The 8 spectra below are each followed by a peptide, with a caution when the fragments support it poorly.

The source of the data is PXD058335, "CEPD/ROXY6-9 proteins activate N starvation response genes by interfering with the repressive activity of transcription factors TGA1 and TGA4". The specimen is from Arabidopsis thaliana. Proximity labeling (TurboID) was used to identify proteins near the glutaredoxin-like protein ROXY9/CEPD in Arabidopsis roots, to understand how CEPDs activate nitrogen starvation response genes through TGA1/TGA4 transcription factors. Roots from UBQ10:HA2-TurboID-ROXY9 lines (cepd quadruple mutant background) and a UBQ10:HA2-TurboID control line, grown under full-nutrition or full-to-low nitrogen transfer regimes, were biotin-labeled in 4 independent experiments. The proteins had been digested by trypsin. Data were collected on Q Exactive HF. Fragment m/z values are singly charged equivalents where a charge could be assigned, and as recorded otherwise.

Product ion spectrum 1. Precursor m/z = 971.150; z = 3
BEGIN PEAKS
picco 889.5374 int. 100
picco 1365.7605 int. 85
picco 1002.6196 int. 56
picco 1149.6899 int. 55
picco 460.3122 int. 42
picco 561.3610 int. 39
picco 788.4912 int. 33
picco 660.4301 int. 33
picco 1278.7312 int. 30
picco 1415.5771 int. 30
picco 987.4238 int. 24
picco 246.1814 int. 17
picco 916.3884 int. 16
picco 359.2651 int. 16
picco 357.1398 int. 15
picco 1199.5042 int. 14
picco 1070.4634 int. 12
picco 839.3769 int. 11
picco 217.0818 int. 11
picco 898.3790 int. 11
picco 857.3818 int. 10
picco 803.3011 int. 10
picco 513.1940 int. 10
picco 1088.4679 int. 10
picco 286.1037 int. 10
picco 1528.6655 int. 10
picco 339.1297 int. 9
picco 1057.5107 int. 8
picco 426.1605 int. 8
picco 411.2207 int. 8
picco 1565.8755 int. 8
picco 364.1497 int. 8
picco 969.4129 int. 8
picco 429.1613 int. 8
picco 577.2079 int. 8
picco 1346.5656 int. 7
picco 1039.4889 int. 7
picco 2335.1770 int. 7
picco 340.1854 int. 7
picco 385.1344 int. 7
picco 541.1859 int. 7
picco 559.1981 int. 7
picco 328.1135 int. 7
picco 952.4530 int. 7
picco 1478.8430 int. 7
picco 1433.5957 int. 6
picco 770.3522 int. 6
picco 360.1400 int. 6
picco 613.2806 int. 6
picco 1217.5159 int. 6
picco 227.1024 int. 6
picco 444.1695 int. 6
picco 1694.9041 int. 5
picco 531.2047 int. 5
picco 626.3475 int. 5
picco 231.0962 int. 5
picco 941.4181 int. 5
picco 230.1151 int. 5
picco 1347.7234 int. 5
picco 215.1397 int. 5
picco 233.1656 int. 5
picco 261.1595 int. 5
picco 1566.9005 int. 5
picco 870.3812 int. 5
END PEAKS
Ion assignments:
mz,ion
246.18,y2
359.27,y3
460.31,y4
561.36,y5
660.43,y6
788.49,y7
889.54,y8
1002.62,y9
1149.69,y10
1278.73,y11
1365.76,y12
1478.84,y13
1565.88,y14
1694.90,y15
217.08,b2
577.21,b6
803.30,b8
916.39,b9
987.42,b10
1088.47,b11
1217.52,b12
1346.57,b13
1433.60,b14
286.10,b3-H2O
357.14,b4-H2O
444.17,b5-H2O
559.20,b6-H2O
898.38,b9-H2O
969.41,b10-H2O
1070.46,b11-H2O
1199.50,b12-H2O
1415.58,b14-H2O
1528.67,b15-H2O
215.14,internal LT
227.10,internal PE
230.12,internal TQ
231.10,internal TE
233.17,internal FL-CO
261.16,internal FL
340.19,internal PEL
360.14,internal TEE
364.15,internal SEF
411.22,internal PELA
429.16,internal SS[Formyl]PE
Best match: ESSASS[Formyl]PELATEESISEFLTQVTTLVK [medium, 80%]; else ESSAS[Formyl]SPELATEESISEFLTQVTTLVK [very low, 10%]
Observed mass: 2910.428 Da

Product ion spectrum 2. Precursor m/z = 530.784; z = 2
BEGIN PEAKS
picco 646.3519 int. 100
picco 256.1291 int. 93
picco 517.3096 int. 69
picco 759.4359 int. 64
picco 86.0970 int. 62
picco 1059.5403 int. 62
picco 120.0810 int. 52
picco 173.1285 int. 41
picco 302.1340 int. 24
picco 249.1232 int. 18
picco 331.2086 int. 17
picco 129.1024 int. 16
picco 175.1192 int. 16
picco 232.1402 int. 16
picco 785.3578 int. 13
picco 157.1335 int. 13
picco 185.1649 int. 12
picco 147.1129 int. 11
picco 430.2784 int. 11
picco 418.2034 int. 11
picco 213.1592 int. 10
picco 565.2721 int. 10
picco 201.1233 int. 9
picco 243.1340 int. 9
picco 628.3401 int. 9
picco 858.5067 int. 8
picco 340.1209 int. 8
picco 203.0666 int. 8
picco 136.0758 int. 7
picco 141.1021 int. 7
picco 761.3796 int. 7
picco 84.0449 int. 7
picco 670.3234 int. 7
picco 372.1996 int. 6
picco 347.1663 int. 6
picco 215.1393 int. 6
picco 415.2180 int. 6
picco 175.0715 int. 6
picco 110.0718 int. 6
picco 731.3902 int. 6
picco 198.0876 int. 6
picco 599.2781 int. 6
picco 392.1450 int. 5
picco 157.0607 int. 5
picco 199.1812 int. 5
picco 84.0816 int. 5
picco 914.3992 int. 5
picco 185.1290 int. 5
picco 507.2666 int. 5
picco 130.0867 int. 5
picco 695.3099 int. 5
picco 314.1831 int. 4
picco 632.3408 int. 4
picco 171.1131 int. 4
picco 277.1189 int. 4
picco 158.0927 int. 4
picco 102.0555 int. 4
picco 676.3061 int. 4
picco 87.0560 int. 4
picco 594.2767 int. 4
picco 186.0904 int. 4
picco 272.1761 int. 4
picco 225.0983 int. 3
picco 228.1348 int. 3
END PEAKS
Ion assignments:
mz,ion
175.12,y1
232.14,y2
331.21,y3
430.28,y4
517.31,y5
646.35,y6
759.44,y7
858.51,y8
203.07,b2
302.13,b3
415.22,b4
158.09,y1-NH3
314.18,y3-NH3
628.34,y6-H2O
175.07,a2
185.16,internal VL-CO
213.16,internal VL
215.14,internal LE-CO
243.13,internal LE
84.04,imm. E-H2O
86.10,imm. L/I
102.06,imm. E
Best match: [Formyl]-SSVLESVVGR [medium, 65%]; else SS[Formyl]VLESVVGR [very low, 10%]; else S[Formyl]SVLESVVGR [very low, 10%]
Protein's organism: Arabidopsis thaliana
Observed mass: 1059.553 Da

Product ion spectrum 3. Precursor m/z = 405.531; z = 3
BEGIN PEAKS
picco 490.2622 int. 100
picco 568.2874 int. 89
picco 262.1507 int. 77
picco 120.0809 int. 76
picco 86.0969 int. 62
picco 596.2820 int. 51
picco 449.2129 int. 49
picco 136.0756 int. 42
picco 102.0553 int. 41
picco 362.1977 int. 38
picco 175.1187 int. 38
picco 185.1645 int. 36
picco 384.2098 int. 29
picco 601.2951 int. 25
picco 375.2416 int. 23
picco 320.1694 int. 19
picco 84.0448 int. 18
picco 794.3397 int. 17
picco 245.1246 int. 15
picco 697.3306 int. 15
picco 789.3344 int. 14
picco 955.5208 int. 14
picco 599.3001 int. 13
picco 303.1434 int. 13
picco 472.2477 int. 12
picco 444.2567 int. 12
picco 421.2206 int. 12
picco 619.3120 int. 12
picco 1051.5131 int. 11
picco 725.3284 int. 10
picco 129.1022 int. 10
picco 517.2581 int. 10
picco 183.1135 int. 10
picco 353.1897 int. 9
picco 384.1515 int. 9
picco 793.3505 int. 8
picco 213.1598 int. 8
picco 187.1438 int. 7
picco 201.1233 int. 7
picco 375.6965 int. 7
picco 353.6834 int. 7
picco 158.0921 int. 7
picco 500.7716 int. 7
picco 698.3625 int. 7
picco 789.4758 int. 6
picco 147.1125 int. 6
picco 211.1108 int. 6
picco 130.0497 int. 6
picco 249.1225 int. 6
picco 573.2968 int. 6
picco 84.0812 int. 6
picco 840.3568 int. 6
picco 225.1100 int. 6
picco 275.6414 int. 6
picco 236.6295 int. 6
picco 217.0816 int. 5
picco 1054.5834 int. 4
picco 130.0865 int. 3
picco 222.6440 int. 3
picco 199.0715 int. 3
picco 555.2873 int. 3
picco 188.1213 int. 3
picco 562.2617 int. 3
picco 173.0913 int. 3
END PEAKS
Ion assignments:
mz,ion
175.12,y1
262.15,y2
188.12,y3++
490.26,y4
619.31,y5
1051.51,y8
320.17,b2
449.21,b3
225.11,b3++
596.28,b4
725.33,b5
840.36,b6
158.09,y1-NH3
245.12,y2-NH3
472.25,y4-H2O
236.63,y4-H2O++
601.30,y5-H2O
517.26,y8-H2O++
303.14,b2-NH3
421.22,a3
568.29,a4
697.33,a5
183.11,internal IS-H2O
201.12,internal IS
562.26,internal REFE
84.04,imm. E-H2O
86.10,imm. L/I
102.06,imm. E
120.08,imm. F
136.08,imm. Y
Best match: YREFES[Formyl]ISR [fairly high, 90%]
Mods: formylation on S6
Calculated monoisotopic mass: 1213.5728 Da
Observed mass: 1213.571 Da
Residues the ladder does not order: none

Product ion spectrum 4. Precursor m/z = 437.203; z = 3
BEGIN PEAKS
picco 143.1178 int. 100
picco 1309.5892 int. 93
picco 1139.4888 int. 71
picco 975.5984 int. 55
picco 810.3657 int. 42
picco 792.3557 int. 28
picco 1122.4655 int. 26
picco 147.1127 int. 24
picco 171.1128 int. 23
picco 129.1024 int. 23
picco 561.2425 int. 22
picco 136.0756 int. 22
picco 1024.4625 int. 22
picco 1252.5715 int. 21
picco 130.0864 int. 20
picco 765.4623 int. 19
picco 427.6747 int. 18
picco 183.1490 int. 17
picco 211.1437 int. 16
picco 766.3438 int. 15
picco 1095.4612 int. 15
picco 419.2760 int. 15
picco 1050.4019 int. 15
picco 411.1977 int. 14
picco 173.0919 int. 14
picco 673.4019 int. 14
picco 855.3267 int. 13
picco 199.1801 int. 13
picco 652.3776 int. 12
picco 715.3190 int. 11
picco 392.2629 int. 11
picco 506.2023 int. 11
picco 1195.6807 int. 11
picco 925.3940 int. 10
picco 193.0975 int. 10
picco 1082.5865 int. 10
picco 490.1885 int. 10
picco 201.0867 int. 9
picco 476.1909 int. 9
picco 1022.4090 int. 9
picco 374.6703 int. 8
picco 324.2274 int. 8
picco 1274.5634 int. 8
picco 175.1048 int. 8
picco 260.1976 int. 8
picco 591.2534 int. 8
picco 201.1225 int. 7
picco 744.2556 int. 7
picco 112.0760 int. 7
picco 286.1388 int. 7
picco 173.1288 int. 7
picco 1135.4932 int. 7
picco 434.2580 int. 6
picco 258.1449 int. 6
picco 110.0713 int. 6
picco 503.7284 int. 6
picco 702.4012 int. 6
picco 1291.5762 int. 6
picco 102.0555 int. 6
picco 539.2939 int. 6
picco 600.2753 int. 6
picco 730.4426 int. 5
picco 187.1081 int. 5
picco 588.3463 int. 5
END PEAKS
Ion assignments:
mz,ion
147.11,y1
260.20,y2
810.37,y7
925.39,y8
1024.46,y9
1139.49,y10
1252.57,y11
171.11,b2
286.14,b3
1050.40,b10
129.10,y1-H2O
130.09,y1-NH3
792.36,y7-H2O
503.73,y9-H2O++
1122.47,y10-NH3
561.24,y10-H2O++
143.12,a2
258.14,a3
1022.41,a10
1309.59,p
Best match: GLDVDPTNEALK with a calcium ion in place of two protons (+37.947 Da) (unlocalised) [fairly high, 90%]
Observed mass: 1308.587 Da

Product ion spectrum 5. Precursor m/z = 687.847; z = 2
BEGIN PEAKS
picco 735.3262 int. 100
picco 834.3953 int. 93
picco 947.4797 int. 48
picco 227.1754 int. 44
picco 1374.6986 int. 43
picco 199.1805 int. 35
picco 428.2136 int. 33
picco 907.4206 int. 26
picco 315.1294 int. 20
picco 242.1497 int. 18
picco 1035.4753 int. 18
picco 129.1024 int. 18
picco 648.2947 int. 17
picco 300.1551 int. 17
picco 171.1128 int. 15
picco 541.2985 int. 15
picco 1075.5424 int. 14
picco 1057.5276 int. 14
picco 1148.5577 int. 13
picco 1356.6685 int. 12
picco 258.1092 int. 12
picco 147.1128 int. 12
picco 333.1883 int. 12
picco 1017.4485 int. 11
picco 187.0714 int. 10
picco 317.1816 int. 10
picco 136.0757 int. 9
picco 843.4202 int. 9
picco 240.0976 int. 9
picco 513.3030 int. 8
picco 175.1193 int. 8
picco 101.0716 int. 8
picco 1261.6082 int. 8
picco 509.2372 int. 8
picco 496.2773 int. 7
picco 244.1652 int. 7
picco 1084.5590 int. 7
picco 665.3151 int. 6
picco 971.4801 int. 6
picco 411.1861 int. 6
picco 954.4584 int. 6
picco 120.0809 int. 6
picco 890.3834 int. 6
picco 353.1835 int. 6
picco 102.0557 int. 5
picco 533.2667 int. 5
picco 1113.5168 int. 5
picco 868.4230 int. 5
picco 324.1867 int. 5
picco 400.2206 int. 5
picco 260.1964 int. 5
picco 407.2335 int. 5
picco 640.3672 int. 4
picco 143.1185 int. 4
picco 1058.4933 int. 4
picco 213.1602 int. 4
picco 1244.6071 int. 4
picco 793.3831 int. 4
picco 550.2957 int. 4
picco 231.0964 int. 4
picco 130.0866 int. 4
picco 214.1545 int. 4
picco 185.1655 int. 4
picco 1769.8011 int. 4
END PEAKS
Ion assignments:
mz,ion
175.12,y1
333.19,y3
533.27,y5
648.29,y6
735.33,y7
834.40,y8
947.48,y9
1075.54,y10
1261.61,y12
171.11,b2
300.16,b3
428.21,b4
541.30,b5
640.37,b6
1057.53,y10-H2O
411.19,b4-NH3
143.12,a2
400.22,a4
513.30,a5
185.17,internal LV-CO
187.07,internal GE
213.16,internal LV
214.15,internal QL-CO
240.10,internal EQ-H2O
242.15,internal QL
258.11,internal EQ
315.13,internal GEQ
101.07,imm. Q
102.06,imm. E
Best match: LGEQLVSS[Formyl]AEGTR [fairly high, 90%]
Mods: formylation on S8
Calculated monoisotopic mass: 1373.6787 Da
Observed mass: 1373.679 Da
Residues the ladder does not order: A9-E10, G11-T12

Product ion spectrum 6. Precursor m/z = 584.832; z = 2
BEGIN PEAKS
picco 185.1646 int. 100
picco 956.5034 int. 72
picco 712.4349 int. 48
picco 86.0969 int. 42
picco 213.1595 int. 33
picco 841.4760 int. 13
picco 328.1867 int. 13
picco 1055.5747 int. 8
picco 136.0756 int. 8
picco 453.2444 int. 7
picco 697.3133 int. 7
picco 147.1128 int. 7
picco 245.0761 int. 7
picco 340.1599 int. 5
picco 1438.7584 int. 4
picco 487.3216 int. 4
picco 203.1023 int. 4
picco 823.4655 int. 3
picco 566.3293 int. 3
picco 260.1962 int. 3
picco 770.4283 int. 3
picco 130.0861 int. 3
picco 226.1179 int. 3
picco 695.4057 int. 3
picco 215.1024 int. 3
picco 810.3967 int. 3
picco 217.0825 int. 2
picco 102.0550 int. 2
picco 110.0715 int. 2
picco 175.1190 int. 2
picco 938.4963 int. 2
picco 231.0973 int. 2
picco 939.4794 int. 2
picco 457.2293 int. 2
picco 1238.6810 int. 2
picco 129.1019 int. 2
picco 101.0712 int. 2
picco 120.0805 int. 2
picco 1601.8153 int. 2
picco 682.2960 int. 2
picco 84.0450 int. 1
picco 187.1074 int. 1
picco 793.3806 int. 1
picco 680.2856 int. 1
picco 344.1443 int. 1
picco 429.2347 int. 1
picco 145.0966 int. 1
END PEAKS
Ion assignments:
mz,ion
147.11,y1
260.20,y2
487.32,y4
712.43,y6
841.48,y7
956.50,y8
1055.57,y9
213.16,b2
328.19,b3
457.23,b4
129.10,y1-H2O
130.09,y1-NH3
695.41,y6-NH3
823.47,y7-H2O
938.50,y8-H2O
939.48,y8-NH3
185.16,a2
429.23,a4
187.11,internal VD-CO
215.10,internal VD
217.08,internal DE-CO
226.12,internal PQ
245.08,internal DE
340.16,internal PQN
344.14,internal VDE
453.24,internal PQNL
566.33,internal PQNLI
84.05,imm. E-H2O
86.10,imm. L/I
101.07,imm. Q
102.06,imm. E
Best match: LVDEPQNLIK [high, 99%]
Mods: none
Calculated monoisotopic mass: 1167.6499 Da
Protein's organism: Bos taurus
Observed mass: 1167.649 Da
Residues the ladder does not order: P5-Q6, N7-L8

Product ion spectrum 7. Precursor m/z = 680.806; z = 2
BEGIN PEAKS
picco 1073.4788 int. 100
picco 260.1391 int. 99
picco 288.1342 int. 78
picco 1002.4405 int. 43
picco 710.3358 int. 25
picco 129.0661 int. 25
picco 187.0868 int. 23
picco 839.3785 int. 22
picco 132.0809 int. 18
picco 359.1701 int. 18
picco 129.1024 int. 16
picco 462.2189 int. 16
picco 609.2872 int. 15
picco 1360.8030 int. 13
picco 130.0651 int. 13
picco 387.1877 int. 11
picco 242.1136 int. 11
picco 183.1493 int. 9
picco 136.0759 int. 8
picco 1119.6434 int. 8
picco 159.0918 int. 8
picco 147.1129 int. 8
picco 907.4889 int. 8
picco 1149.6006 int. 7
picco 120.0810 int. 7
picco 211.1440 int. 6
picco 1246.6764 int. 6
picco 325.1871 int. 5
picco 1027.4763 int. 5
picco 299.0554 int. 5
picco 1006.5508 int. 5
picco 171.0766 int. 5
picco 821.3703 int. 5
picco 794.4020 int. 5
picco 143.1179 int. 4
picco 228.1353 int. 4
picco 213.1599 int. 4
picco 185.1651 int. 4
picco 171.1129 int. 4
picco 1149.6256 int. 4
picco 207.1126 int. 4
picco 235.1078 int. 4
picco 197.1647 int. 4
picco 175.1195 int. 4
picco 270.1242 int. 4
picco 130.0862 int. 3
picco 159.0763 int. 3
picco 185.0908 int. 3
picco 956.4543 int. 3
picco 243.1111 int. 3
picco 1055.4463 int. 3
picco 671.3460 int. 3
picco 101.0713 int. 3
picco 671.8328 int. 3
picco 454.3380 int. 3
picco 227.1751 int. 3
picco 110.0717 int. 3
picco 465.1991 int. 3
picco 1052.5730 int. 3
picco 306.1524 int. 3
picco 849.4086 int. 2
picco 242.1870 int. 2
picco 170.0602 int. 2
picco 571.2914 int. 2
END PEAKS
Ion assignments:
mz,ion
147.11,y1
462.22,y4
609.29,y5
710.34,y6
839.38,y7
1002.44,y8
1073.48,y9
288.13,b2
359.17,b3
129.10,y1-H2O
130.09,y1-NH3
387.19,y3-H2O
821.37,y7-H2O
270.12,b2-H2O
260.14,a2
207.11,internal AY-CO
235.11,internal AY
465.20,internal AYET
120.08,imm. F
136.08,imm. Y
159.09,imm. W
Best match: TWAYETFGT[Formyl]EK [fairly high, 85%]; else something unlisted [very low, 15%]
Mods: formylation on T9
Calculated monoisotopic mass: 1359.5983 Da
Observed mass: 1359.597 Da
Residues the ladder does not order: T1-W2, G8-E10

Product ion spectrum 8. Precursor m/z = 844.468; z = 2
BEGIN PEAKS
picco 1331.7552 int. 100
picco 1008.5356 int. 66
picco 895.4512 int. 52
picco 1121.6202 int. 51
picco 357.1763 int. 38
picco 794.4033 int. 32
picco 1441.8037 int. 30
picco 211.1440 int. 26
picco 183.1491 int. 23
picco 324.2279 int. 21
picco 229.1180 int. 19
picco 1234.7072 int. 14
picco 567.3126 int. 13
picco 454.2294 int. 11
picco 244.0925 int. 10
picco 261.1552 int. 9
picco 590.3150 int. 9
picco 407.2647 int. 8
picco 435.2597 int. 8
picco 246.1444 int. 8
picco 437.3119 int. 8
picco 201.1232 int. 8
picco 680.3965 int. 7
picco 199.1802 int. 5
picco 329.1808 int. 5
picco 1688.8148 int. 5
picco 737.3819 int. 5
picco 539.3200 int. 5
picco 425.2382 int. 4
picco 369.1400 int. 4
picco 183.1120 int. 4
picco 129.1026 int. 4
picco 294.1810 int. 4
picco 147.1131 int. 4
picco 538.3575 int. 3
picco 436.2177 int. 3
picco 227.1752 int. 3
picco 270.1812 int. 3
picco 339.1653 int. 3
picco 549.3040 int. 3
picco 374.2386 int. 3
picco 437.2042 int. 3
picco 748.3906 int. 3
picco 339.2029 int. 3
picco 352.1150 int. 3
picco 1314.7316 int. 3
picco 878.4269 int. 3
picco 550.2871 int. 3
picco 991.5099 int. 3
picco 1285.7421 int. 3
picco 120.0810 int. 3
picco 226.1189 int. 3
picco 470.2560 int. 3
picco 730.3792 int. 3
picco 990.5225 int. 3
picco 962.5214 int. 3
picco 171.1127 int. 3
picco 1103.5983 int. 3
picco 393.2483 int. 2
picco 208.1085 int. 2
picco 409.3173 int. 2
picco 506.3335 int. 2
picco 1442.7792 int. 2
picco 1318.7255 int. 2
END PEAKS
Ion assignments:
mz,ion
147.11,y1
261.16,y2
374.24,y3
590.32,y5
737.38,y6
794.40,y7
895.45,y8
1008.54,y9
1121.62,y10
1234.71,y11
1331.76,y12
229.12,b2
357.18,b3
454.23,b4
567.31,b5
680.40,b6
129.10,y1-H2O
878.43,y8-NH3
990.52,y9-H2O
991.51,y9-NH3
1103.60,y10-H2O
1314.73,y12-NH3
1441.80,y13-H2O
1442.78,y13-NH3
339.17,b3-H2O
436.22,b4-H2O
437.20,b4-NH3
549.30,b5-H2O
550.29,b5-NH3
201.12,a2
329.18,a3
539.32,a5
183.15,internal PI-CO
199.18,internal II-CO
211.14,internal PI
226.12,internal QP
227.18,internal II
244.09,internal DQ
324.23,internal PII
339.20,internal QPI
437.31,internal PIIL
538.36,internal PIILT
120.08,imm. F
Best match: LDQPIILTGFS[Formyl]TLNK [low, 55%]; else LDQPIILTGFST[Formyl]LNK [very low, 35%]
Observed mass: 1686.921 Da